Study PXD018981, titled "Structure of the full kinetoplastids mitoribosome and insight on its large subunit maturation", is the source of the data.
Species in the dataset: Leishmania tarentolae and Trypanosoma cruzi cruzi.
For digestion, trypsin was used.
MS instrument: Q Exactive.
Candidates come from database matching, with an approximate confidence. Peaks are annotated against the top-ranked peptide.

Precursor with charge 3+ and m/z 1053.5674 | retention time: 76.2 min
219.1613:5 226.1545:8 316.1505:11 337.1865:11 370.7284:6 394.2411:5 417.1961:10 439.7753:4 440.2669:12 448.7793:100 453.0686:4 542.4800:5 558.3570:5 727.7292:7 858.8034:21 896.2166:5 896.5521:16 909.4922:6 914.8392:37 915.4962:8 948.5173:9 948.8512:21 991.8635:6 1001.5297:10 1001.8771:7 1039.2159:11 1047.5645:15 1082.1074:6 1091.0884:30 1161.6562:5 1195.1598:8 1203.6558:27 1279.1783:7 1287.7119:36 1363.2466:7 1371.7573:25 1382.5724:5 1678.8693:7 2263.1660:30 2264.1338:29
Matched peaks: 226.1545 int(PK), 316.1505 b3, 337.1865 int(PAPA), 394.2411 int(PAPK), 417.1961 b4, 440.2669 y7-NH3++, 448.7793 y7++, 896.5521 y7, 948.5173 y27+++, 948.8512 y27+++ isotope, 1047.5645 precursor-H2O+++, 1091.0884 y20++, 1195.1598 y22-NH3++, 1203.6558 y22++, 1279.1783 y24-NH3++, 1287.7119 y24++, 1363.2466 y26-NH3++, 1371.7573 y26++, 2263.1660 b23
Call: SVETPAPAPKPPQVVTTTTTGSDPRVRNVR - low